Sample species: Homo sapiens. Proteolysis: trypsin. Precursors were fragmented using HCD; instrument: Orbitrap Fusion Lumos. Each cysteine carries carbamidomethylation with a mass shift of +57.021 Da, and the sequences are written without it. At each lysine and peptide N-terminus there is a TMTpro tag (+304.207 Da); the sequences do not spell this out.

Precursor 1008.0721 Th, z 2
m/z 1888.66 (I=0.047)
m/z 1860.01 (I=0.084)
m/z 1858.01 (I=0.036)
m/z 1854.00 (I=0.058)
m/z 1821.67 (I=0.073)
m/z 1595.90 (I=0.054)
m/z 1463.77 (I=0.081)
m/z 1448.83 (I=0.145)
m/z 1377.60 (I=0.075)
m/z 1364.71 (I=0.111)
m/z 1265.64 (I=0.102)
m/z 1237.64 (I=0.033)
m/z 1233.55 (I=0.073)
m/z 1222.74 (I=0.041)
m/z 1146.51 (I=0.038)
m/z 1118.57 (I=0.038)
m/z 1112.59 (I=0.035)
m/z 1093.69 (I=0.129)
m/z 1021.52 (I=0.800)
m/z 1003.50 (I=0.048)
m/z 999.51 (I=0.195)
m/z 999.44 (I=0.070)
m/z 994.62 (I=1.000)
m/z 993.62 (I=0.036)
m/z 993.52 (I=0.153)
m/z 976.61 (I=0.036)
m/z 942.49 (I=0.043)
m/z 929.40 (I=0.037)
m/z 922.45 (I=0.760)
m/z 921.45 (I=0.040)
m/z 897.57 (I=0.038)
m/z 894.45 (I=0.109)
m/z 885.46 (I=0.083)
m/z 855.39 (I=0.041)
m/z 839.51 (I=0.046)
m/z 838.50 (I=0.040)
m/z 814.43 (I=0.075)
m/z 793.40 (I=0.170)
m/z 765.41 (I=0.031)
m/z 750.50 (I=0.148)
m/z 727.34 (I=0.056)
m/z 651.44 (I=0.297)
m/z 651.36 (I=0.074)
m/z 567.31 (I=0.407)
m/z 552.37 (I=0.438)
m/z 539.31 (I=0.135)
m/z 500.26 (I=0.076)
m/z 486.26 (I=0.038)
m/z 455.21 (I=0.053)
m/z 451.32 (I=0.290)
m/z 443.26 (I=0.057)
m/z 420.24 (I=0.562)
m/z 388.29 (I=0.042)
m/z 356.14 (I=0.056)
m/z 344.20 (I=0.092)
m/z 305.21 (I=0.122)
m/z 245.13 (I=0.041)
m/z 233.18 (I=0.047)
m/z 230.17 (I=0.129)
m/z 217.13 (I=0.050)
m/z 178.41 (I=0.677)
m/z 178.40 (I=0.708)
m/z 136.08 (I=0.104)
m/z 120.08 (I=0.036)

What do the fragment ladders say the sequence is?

Converting the precursor at m/z 1008.0721 (2+) to neutral mass gives 2014.130 Da.

y ladder, read from the C-terminal end, beginning with water plus a proton (19.018):
y1 451.32: +432.30 = K(+304.21)
y2 552.37: +101.05 = T
y3 651.44: +99.07 = V
y4 750.50: +99.06 = V
y5 897.57: +147.07 = F
y6 994.62: +97.05 = P
y7 1093.69: +99.07 = V
y8 1222.74: +129.05 = E
y10 1448.83: +226.09 = a gap, perhaps E + P
y11 1595.90: +147.07 = F
Delta mass, final y ion to intact peptide (MH+): 419.24 = D with the terminal +304.21

Stepping through the b ions from the N-terminus, beginning from a proton (1.007):
b1 420.24: +419.23 = D with the terminal +304.21
b2 567.31: +147.07 = F
b4 793.40: +226.09 = a gap, perhaps E + P
b5 922.45: +129.05 = E
b6 1021.52: +99.07 = V
b7 1118.57: +97.05 = P
b8 1265.64: +147.07 = F
b9 1364.71: +99.07 = V
b10 1463.77: +99.06 = V
Remaining mass between the last b ion and MH+ - H2O: 533.36 = a gap, perhaps K(+304.21) + T

Partial sequence: DF<226.09>EVPFVVTK.

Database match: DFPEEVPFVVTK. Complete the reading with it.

226.09 Da is PE, whose residues add up to 226.095.
Whole peptide: calculated 2014.127 Da, measured 2014.130.

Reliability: very strong
Interpreted peaks:
120.08: imm(F)
217.13: internal FP-CO
245.13: internal FP
305.21: whole tag
344.20: internal VPF
356.14: internal PEE
420.24: b1
443.26: internal VPFV
451.32: y1
455.21: internal PEEV
539.31: a2
552.37: y2
567.31: b2
651.44: y3
750.50: y4
765.41: a4
793.40: b4
894.45: a5
897.57: y5
922.45: b5
976.61: y6-H2O
993.52: a6
994.62: y6
1003.50: b6-H2O
1021.52: b6
1093.69: y7
1118.57: b7
1222.74: y8
1237.64: a8
1265.64: b8
1364.71: b9
1448.83: y10
1463.77: b10
1595.90: y11